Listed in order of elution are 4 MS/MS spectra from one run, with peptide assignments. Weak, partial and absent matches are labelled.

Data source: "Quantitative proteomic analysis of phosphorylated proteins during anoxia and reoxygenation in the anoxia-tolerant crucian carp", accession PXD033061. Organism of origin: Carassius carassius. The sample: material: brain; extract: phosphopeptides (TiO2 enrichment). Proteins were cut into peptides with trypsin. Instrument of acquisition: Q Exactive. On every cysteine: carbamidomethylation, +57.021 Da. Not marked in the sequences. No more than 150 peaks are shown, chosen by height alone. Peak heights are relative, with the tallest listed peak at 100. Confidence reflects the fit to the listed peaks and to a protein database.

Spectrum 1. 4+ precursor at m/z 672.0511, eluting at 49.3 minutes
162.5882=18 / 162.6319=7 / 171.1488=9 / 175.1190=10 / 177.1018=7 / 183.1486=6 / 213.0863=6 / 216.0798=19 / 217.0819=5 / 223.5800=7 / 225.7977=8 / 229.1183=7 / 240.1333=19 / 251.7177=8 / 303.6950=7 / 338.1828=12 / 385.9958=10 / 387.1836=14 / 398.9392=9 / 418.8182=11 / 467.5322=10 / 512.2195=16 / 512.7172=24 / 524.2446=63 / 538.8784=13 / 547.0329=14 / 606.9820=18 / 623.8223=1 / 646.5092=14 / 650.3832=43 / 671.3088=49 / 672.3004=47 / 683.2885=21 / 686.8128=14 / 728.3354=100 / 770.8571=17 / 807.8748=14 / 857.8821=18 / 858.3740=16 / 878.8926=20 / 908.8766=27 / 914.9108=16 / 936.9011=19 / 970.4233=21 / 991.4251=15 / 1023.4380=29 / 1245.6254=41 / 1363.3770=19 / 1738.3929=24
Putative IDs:
1. EKEEGQIDSEARPMNNEGFGEYR (90%)
Monoisotopic mass: 2684.1773 Da
Peak annotations: 175.12 = y_1+; 217.08 = internal SE; 229.12 = internal ID; 240.13 = b_2-H2O+; 338.18 = y_2+; 387.18 = b_3+; 524.24 = y_4+; 683.29 = b_6-H2O+; 686.81 = b_12++; 728.34 = y_6+; 770.86 = y_13++; 857.88 = b_15++; 878.89 = y_15++; 914.91 = b_16++; 970.42 = b_17-H2O++

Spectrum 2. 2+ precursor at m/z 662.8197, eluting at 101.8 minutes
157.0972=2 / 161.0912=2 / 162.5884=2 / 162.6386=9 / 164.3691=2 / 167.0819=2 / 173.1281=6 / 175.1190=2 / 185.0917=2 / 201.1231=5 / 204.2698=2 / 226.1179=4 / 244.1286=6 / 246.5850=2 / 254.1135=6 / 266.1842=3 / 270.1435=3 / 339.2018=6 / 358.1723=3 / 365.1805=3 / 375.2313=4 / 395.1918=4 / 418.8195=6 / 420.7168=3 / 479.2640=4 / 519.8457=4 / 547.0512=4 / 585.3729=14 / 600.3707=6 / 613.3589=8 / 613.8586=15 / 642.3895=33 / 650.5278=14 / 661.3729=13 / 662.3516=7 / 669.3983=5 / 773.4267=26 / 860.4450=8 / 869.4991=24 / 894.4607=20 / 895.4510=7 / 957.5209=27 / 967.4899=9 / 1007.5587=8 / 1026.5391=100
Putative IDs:
1. SLS(ph)PSMGPILSR (99%)
Monoisotopic mass: 1323.6258 Da
Peak annotations: 157.10 = internal PS-CO; 167.08 = internal PS-H2O; 173.13 = a_2+; 175.12 = y_1+; 185.09 = internal PS; 201.12 = b_2+; 270.14 = b_3-H3PO4+; 375.23 = y_3+; 479.26 = y_9++; 585.37 = y_5+; 642.39 = y_6+; 773.43 = y_7+; 957.52 = y_9+; 1026.54 = y_10-H3PO4+

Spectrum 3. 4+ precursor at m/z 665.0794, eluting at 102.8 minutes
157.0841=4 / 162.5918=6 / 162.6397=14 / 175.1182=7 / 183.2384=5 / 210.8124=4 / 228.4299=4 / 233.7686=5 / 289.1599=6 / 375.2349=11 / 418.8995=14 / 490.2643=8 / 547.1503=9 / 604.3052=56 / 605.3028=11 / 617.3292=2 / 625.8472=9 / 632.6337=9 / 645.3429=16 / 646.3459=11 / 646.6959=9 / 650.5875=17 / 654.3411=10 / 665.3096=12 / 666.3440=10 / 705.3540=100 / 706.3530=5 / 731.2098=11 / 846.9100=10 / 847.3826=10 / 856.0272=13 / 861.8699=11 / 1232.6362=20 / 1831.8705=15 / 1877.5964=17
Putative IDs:
1. EKETLAVNYEKEEEFLTNDLSR (90%)
Monoisotopic mass: 2656.2868 Da
Peak annotations: 175.12 = y_1+; 375.23 = y_3+; 490.26 = y_4+; 604.31 = y_5+; 605.30 = y_5+ M+1; 654.34 = b_6-H2O+; 705.35 = y_6+; 706.35 = y_6+ M+1; 846.91 = b_14++

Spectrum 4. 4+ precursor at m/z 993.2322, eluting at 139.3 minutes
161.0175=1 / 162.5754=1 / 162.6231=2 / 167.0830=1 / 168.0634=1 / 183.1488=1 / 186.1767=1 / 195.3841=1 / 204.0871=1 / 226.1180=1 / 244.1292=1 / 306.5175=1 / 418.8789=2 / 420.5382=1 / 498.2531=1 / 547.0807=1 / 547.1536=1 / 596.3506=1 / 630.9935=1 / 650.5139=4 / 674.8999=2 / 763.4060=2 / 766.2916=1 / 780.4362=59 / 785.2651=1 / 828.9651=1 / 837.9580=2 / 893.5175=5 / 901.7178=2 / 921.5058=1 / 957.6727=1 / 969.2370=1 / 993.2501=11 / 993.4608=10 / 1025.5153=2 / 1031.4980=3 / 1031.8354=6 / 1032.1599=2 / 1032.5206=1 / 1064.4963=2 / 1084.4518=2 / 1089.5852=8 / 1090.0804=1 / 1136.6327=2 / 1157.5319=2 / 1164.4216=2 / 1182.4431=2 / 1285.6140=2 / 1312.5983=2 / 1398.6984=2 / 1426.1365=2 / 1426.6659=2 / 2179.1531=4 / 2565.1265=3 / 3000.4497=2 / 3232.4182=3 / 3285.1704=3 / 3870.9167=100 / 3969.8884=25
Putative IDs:
1. AMS(ph)ECSHLSVPASLELPDKYPGGDVLDKLPSPIGGPR (40%)
2. AMSECS(ph)HLSVPASLELPDKYPGGDVLDKLPSPIGGPR (40%)
3. AMSECSHLS(ph)VPASLELPDKYPGGDVLDKLPSPIGGPR (10%)
The peaks do not settle the modification site.
Peak annotations (first sequence): 498.25 = internal PASLE; 596.35 = y_6+; 674.90 = y_13++; 763.41 = y_8-NH3+; 780.44 = y_8+; 785.27 = b_7-H3PO4+; 828.97 = y_17-H2O++; 837.96 = y_17++; 893.52 = y_9+; 1084.45 = b_10-H3PO4+; 1089.59 = y_21++; 1090.08 = y_21++ M+1; 1136.63 = y_11+; 1164.42 = b_10-H2O+; 1182.44 = b_10+; 3969.89 = prec+